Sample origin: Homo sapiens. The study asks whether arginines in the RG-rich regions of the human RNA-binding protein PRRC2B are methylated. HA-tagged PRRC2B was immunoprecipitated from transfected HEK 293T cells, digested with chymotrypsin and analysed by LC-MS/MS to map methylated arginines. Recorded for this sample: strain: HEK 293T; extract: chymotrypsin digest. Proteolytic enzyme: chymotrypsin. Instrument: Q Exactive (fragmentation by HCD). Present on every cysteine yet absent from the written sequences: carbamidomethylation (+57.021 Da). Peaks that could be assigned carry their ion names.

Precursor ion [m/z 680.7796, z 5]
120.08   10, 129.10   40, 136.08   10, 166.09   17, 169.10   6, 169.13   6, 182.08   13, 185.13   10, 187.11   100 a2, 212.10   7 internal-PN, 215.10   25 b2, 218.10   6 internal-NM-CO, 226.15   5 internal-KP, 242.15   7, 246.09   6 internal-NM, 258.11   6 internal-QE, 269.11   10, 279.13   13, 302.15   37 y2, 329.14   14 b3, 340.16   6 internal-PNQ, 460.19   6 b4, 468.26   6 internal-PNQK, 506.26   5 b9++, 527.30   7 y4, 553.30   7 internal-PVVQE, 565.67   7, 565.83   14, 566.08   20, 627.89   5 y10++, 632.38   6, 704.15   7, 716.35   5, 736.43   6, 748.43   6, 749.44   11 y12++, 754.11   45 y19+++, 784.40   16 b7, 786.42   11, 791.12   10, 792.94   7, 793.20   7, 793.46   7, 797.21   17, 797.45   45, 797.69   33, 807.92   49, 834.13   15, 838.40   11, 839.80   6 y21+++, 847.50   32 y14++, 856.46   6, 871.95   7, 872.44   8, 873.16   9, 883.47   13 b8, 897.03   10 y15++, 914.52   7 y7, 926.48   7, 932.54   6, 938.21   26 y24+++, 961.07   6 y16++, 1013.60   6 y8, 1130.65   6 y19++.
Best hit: DVNMKPVVQEPNQKVPVNELKVKMKPKPW, firm
PTMs: none
Elemental formula: C154H255N41O41S2
Monoisotopic mass: 3398.8571 Da
Mass error: +1.3 ppm
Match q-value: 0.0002
Species: Homo sapiens